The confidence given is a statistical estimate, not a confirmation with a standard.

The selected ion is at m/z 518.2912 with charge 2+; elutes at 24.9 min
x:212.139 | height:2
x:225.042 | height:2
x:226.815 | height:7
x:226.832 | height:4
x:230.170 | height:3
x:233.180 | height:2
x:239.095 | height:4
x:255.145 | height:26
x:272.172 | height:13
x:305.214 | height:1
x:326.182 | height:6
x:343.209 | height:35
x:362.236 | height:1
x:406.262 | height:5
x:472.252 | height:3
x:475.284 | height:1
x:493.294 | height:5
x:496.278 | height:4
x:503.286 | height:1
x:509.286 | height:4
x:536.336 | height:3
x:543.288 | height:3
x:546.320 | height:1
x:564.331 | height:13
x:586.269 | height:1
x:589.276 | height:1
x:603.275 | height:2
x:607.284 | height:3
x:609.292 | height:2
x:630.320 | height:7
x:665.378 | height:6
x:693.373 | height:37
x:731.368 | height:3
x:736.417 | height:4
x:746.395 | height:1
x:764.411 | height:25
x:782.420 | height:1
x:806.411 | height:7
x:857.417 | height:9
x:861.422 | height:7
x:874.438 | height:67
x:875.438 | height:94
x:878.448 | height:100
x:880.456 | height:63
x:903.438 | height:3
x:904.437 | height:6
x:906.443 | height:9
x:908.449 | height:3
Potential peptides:
  [TMTpro]-TSAEAPR: 99%
Calculated mass: 1034.5681 Da; Precursor mass error: -0.3 ppm; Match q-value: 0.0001; Source protein: DNA 3'-5' helicase (pcrA, Q6MI36); Organism: Bdellovibrio bacteriovorus; Stretches of unproven order: P6-R7
Annotated peaks: 255.145 = y2-NH3; 272.172 = y2; 305.214 = intact tag; 326.182 = y3-NH3; 343.209 = y3; 406.262 = b1; 472.252 = y4; 475.284 = b2-H2O; 493.294 = b2; 509.286 = prec-H2O^2; 536.336 = a3; 543.288 = y5; 546.320 = b3-H2O; 564.331 = b3; 630.320 = y6; 665.378 = a4; 693.373 = b4; 736.417 = a5; 746.395 = b5-H2O; 764.411 = b5

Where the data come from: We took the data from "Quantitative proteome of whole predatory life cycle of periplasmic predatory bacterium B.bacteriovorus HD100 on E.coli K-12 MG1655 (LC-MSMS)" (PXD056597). Organism of origin: Bdellovibrio bacteriovorus HD100. Conditions of this sample: strain: HD100 and K-12 MG1655; material: cell pellet; genotype: wild type; medium: Ca/HEPES buffer. Proteins were proteolysed with trypsin. MS instrument: Orbitrap Fusion Lumos.